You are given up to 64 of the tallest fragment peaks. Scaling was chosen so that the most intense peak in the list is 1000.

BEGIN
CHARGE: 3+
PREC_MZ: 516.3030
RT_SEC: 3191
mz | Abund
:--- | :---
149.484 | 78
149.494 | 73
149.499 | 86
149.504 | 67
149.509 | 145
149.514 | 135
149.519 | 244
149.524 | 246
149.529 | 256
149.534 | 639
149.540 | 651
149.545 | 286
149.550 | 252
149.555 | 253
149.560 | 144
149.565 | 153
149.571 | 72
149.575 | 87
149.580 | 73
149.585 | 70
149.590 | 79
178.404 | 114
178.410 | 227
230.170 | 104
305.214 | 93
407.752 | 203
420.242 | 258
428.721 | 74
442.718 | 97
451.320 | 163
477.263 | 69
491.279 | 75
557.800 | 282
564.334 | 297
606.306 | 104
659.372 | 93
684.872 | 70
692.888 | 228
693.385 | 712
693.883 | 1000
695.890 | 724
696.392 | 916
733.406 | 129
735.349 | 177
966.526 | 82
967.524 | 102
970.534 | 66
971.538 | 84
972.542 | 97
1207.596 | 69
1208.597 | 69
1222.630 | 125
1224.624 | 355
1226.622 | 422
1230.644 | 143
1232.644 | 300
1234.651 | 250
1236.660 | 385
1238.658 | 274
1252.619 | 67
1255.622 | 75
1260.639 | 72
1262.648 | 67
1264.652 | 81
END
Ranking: unassigned
Precursor neutral mass: 1545.887 Da

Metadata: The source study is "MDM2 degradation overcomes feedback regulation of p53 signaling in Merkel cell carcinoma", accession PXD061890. Sample source (organism): Homo sapiens. Protease for the digest: trypsin. Instrument: Orbitrap Fusion Lumos; fragmentation: HCD.